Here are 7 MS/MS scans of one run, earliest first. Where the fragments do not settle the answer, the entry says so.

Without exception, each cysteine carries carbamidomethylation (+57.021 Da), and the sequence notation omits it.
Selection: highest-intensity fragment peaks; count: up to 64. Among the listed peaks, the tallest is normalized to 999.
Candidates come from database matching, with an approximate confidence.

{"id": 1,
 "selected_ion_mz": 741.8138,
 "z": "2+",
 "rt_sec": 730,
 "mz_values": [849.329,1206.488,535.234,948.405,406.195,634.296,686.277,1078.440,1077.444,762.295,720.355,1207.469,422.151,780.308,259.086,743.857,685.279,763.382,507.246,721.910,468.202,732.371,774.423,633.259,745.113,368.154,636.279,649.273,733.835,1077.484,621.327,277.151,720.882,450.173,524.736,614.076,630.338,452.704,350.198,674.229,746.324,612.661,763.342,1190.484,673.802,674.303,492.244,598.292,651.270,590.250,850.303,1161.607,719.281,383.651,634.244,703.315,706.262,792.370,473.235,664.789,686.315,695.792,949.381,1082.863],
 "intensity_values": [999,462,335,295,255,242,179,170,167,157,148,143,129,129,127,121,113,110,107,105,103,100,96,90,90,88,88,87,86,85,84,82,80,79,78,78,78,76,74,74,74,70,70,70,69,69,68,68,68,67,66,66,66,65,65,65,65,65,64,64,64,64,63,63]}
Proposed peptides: unidentified

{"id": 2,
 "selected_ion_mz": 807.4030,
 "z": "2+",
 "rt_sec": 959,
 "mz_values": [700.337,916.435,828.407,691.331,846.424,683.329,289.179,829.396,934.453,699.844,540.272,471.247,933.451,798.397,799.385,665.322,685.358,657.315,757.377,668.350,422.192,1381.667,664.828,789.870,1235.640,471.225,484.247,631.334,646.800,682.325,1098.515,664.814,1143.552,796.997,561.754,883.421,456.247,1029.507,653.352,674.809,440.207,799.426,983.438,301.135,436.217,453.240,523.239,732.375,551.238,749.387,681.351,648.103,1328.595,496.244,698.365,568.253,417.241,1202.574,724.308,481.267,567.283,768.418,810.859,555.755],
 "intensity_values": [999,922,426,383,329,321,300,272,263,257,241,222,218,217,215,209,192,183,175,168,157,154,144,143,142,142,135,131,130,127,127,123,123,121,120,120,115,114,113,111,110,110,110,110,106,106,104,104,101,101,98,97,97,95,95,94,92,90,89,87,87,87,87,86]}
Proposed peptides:
1) TIAQGNLSN[-17.0265]TDVQAAK: 65%
Ions assigned: y3 at 289.179, y4 at 417.241, y6 at 631.334, y7 at 732.375, y8 at 829.396, y9 at 916.435, y10 at 1029.507, y11 at 1143.552, y13^2+ at 664.828, y14^2+ at 700.337, b5 at 471.247, b7 at 698.365, y14-H2O at 1381.667, y14-H2O^2+ at 691.331, b5-H2O at 453.240, b6-H2O at 567.283, b7-NH3 at 681.351, parent-H2O^2+ at 798.397

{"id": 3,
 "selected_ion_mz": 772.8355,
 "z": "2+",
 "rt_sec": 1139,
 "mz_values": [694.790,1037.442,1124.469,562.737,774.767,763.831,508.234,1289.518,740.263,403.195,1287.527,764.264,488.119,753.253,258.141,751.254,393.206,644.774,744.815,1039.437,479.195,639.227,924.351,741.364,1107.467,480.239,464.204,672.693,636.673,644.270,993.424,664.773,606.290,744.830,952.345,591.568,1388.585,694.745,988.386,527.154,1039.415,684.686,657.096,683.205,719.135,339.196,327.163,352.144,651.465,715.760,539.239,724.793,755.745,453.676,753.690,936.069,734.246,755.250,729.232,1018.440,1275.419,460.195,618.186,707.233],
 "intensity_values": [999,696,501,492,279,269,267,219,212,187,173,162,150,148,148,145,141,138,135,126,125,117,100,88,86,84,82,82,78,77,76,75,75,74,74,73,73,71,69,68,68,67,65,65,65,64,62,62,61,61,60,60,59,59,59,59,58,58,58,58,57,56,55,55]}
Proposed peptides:
1) GVTYSLT[-18.0106]TTCCSGR: 35%
2) GVTYSLTT[-18.0106]TCCSGR: 35%
3) GVTYSLTTT[-18.0106]CCSGR: 15%
Ions assigned for the leading candidate: y4 at 479.195, y5 at 639.227, y6 at 740.263, y8 at 924.351, y9 at 1037.442, y10 at 1124.469, y10^2+ at 562.737, y11 at 1287.527, y11^2+ at 644.270, y12 at 1388.585, y12^2+ at 694.790, b3 at 258.141, b5 at 508.234, y8-H2O^2+ at 453.676, b4-H2O at 403.195, a5 at 480.239, parent-H2O^2+ at 763.831, internal TYS at 352.144

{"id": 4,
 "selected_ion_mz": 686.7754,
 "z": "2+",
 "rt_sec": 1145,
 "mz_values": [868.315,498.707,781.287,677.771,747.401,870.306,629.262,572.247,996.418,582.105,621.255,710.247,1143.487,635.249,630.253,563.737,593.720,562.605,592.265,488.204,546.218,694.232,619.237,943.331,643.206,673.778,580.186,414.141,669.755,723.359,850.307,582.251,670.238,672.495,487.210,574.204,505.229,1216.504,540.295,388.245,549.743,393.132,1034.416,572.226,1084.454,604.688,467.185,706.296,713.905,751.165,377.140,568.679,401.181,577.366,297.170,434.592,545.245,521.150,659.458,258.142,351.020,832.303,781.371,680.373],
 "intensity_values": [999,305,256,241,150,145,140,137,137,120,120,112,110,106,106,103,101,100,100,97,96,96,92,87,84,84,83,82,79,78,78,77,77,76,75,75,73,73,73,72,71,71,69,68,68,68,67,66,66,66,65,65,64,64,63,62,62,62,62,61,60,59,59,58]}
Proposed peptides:
1) N[+0.9840]NFKSAEDCMR: 95%
Ions assigned: y5 at 710.247, y6 at 781.287, y7 at 868.315, y8 at 996.418, y8^2+ at 498.707, y9 at 1143.487, y9^2+ at 572.247, y10^2+ at 629.262, b3 at 377.140, b4 at 505.229, b5 at 592.265, y7-H2O at 850.307, y9-NH3^2+ at 563.737, b4-NH3 at 488.204, parent-H2O^2+ at 677.771

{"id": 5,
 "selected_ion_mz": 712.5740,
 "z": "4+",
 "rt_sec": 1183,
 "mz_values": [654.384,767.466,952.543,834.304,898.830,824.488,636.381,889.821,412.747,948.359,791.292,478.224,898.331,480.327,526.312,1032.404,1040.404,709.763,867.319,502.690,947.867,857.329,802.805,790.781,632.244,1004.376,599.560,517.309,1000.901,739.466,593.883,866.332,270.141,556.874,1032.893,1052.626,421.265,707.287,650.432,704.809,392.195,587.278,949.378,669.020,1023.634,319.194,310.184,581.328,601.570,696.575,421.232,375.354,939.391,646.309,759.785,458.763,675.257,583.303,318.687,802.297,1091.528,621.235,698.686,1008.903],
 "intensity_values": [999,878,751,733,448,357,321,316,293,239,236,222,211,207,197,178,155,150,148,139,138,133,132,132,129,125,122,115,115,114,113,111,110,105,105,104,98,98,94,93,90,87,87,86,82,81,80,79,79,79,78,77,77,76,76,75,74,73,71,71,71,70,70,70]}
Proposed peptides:
1) IRPISSIGQVQSYM[+15.9949]EHYCNSSTDR isolated at M+3: 65%
2) IRPISSIGQVQSYM[+15.9949]EHYCN[+0.9840]SSTDR isolated at M+2: 15%
3) IRPISSIGQVQ[+0.9840]SYM[+15.9949]EHYCNSSTDR isolated at M+2: 5%
Ions assigned for the leading candidate: y4 at 478.224, b4 at 480.327, b6 at 654.384, b7 at 767.466, b8 at 824.488, b8^2+ at 412.747, b9 at 952.543, b10^2+ at 526.312, b6-H2O at 636.381, b6-H2O^2+ at 318.687, b10-H2O^2+ at 517.309, b11-H2O^2+ at 581.328

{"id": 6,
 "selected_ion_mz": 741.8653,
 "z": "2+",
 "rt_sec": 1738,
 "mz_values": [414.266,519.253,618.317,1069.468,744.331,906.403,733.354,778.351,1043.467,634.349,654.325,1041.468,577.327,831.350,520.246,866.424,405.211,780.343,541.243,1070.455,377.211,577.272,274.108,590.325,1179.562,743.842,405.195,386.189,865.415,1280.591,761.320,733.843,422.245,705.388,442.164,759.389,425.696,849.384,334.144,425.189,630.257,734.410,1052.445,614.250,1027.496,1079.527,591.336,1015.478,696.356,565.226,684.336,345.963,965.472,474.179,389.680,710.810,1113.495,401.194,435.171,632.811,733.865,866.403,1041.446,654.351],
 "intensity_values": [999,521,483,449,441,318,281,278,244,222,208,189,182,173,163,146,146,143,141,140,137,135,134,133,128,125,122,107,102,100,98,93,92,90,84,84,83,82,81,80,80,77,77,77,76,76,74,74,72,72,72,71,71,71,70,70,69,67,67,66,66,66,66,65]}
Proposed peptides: no peptide assigned

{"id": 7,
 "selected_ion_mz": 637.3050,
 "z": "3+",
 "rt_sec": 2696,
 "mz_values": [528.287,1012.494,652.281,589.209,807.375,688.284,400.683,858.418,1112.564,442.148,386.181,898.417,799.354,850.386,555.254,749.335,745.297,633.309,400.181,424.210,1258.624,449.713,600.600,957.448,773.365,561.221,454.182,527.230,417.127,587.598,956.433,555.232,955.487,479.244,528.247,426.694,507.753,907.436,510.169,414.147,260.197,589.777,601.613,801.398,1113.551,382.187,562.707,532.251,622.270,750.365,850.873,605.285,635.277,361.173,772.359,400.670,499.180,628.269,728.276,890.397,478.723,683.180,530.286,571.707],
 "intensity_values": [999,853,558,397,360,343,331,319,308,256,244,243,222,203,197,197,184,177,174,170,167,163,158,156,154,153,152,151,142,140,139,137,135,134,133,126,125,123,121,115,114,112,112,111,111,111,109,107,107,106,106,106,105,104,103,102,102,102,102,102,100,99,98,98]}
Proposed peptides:
1) PISCGHFVGPGCLPHFK: 99%
Ions assigned: y4 at 528.287, y6 at 801.398, y7 at 858.418, y8 at 955.487, y9 at 1012.494, y11 at 1258.624, y15^2+ at 850.386, b6 at 652.281, b7 at 799.354, b7^2+ at 400.181, b8 at 898.417, b8^2+ at 449.713, b11^2+ at 555.254, b12^2+ at 635.277, internal SCGH at 442.148

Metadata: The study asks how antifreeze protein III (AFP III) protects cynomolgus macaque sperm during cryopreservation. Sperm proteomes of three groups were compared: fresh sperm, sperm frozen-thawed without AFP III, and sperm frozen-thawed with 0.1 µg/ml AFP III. Sample conditions: organism: Macaca fascicularis; material: sperm. Cleavage enzyme: trypsin. The instrument in this experiment was timsTOF Pro.